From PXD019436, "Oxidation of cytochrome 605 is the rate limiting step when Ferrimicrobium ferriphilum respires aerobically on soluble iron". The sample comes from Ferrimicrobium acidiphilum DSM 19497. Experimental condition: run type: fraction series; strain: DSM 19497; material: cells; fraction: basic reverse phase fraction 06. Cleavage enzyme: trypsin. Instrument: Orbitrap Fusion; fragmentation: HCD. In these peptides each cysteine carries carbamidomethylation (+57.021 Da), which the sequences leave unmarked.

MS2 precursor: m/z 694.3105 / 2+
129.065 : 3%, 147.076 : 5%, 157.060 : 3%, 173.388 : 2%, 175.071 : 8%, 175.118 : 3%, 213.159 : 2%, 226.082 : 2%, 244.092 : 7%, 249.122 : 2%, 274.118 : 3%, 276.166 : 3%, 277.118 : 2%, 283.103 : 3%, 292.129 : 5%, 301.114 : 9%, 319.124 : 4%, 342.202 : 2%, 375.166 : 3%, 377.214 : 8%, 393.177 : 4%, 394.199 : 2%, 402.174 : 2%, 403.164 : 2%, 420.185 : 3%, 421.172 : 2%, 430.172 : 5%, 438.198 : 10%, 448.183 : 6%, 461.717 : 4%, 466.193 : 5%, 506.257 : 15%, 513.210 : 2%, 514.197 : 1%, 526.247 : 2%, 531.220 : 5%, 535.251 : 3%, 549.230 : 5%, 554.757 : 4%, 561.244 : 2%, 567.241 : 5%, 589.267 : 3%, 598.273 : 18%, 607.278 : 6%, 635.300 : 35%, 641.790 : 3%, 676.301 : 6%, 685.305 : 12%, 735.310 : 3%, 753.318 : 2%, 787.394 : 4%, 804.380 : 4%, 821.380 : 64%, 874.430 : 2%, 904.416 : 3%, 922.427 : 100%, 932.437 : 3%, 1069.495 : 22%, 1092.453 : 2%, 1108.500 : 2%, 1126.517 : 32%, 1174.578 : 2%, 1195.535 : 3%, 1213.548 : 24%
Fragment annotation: 175.118 (y1), 276.166 (y2), 377.214 (y3), 506.257 (y4), 635.300 (y5), 821.380 (y6), 922.427 (y7), 461.717 (y7++), 1069.495 (y8), 535.251 (y8++), 1126.517 (y9), 1213.548 (y10), 607.278 (y10++), 175.071 (b2), 319.124 (b4), 466.193 (b5), 567.241 (b6), 753.318 (b7), 904.416 (y7-H2O), 526.247 (y8-H2O++), 1108.500 (y9-H2O), 554.757 (y9-H2O++), 1195.535 (y10-H2O), 598.273 (y10-H2O++), 641.790 (y11-H2O++), 157.060 (b2-H2O), 244.092 (b3-H2O), 301.114 (b4-H2O), 448.183 (b5-H2O), 549.230 (b6-H2O), 735.310 (b7-H2O), 147.076 (a2), 438.198 (a5), 685.305 (precursor-H2O++), 249.122 (FT internal), 274.118 (SGF-H2O internal), 292.129 (SGF internal), 393.177 (SGFT internal)
First choice: SSSGFTWEETTR
Confidence: confident
Mods: none; Formula: C59H86N16O23; Error: +0.9 ppm; Intensity explained: 87%; Cleavages seen: 10 of 11; Observed mass: 1386.606 Da; Order taken from the database: none